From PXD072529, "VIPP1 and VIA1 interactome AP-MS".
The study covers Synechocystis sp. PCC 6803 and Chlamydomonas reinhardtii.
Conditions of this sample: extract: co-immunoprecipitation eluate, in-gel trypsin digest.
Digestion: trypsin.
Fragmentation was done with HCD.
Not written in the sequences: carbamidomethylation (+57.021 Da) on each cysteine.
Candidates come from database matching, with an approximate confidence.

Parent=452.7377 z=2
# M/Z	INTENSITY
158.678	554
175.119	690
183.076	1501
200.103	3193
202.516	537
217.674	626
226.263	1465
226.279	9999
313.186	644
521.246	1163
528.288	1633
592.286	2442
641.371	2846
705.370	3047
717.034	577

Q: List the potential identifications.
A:
#1 AQLAAM[Oxidation]QR (0.99)

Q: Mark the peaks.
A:
175.119 → y1
183.076 → b2-NH3
200.103 → b2
313.186 → b3
521.246 → y4
528.288 → y5-CH4SO
592.286 → y5
641.371 → y6-CH4SO
705.370 → y6

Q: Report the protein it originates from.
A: PB1 domain-containing protein (CHLRE_10g430501v5, A0A2K3D9U2, Chlamydomonas reinhardtii), residues 310 to 317.

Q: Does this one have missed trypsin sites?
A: The peptide contains none.

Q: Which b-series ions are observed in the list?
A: b2 and b3.

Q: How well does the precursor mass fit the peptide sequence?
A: The calculated m/z is 452.7371, so the error is +1.3 ppm.